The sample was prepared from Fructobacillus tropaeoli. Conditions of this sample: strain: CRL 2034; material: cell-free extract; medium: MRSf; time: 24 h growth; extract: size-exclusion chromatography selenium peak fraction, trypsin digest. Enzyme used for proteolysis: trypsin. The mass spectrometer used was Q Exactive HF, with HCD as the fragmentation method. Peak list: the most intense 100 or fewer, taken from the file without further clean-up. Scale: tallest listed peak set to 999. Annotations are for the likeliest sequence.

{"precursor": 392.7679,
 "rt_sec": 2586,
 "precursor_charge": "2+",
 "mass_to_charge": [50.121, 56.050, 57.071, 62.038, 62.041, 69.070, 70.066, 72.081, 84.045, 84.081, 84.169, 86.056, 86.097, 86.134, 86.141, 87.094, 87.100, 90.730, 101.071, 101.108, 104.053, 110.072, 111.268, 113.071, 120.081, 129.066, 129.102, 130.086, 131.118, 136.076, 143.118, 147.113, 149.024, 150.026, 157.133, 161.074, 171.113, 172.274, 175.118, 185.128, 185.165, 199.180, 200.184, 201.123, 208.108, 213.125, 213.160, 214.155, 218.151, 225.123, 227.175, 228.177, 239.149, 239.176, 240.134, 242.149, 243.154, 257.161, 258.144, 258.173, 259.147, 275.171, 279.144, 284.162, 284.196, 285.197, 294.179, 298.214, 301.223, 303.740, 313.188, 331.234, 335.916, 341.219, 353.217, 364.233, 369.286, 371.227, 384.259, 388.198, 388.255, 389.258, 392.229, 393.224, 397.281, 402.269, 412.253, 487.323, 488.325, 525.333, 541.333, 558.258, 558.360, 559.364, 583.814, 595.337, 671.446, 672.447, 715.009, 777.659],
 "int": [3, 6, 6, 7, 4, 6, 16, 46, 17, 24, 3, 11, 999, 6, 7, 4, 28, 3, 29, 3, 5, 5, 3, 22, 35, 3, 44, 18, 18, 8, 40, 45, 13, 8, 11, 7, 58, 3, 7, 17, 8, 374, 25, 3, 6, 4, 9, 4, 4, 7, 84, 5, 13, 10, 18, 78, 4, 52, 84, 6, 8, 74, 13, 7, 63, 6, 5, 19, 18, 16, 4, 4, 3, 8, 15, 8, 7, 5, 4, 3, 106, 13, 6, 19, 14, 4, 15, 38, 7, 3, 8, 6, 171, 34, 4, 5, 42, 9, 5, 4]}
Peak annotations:
y1 +K: 147.11
y2 +Q: 275.17
y3 +L: 388.26
y4 +V: 487.32
y5 +A: 558.36
y6 +L: 671.45
b2 +LL: 227.18
b3 +A: 298.21
b4 +V: 397.28
y1-H2O: 129.10
y1-NH3: 130.09
y2-H2O: 257.16
y2-NH3: 258.14
y3-NH3: 371.23
y5-NH3: 541.33
a2: 199.18
a4: 369.29
internal-AV-CO: 143.12
internal-LA-CO: 157.13
internal-AV: 171.11
internal-LA: 185.13
internal-VL-CO: 185.17
internal-VL: 213.16
internal-LQ-CO: 214.16
internal-LQ: 242.15
internal-LAV: 284.20
internal-VLQ: 341.22
internal-AVLQ: 412.25
imm. V: 72.08
imm. Q-NH3: 84.05
imm. K-NH3: 84.08
imm. L/I: 86.10
imm. Q: 101.07
imm. K: 101.11
a2 iso1: 200.18
b2 iso1: 228.18
internal-LQ iso1: 243.15
y2-NH3 iso1: 259.15
internal-LAV iso1: 285.20
y3 iso1: 389.26
y4 iso1: 488.33
y5 iso1: 559.36
y6 iso1: 672.45
Leading candidate: LLAVLQK
Match confidence: firm
Chemical formula: C37H69N9O9
Error: -0.7 ppm
Intensity explained: 85%
Measured neutral mass: 783.521 Da
Order not shown by the fragments: none